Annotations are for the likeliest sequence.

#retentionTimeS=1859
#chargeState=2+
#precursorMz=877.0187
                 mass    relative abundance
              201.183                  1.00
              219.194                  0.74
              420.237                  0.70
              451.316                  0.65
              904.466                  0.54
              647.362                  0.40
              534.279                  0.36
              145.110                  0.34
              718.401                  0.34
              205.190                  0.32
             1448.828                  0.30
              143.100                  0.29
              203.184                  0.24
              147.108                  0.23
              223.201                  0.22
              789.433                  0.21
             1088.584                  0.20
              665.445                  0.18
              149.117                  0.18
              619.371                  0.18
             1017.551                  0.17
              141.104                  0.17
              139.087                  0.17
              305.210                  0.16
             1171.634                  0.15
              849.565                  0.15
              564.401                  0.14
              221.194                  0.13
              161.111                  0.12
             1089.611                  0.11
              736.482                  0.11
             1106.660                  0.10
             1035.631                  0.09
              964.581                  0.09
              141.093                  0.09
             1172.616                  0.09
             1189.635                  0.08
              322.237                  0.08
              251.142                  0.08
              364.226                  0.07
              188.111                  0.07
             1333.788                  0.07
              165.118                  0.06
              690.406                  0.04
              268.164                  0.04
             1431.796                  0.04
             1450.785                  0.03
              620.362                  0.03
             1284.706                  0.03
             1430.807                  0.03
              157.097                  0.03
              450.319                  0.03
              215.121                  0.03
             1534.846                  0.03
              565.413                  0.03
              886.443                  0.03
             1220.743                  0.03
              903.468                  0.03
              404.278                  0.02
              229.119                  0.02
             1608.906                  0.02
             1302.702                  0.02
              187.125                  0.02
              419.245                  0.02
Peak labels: 451.316: y1, 564.401: y2, 665.445: y3, 736.482: y4, 849.565: y5, 964.581: y6, 1035.631: y7, 1106.660: y8, 1333.788: y10, 420.237: b1, 534.279: b2, 647.362: b3, 718.401: b4, 789.433: b5, 904.466: b6, 1017.551: b7, 1088.584: b8, 1189.635: b9, 1302.702: b10, 886.443: b6-18, 1172.616: b9-17, 1284.706: b10-18, 619.371: a3, 690.406: a4, 229.119: DL internal, 305.210: tag ion
Assignment: [iTRAQ8plex]-DNLAADLATLK[iTRAQ8plex] (0.99)
Modifications: an iTRAQ 8-plex tag on the N-terminus and an iTRAQ 8-plex tag on K11 | Elemental formula: C63[13C]14H133N19[15N]2O24 | Error: -0.8 ppm | Matched intensity: 48% | Bond coverage: 10 of 10 | Residues whose order the peaks leave open: none

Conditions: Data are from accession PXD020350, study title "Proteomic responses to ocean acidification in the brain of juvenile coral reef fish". Species sampled: Acanthochromis polyacanthus. Proteins were proteolysed with trypsin. Acquisition instrument: Q Exactive HF.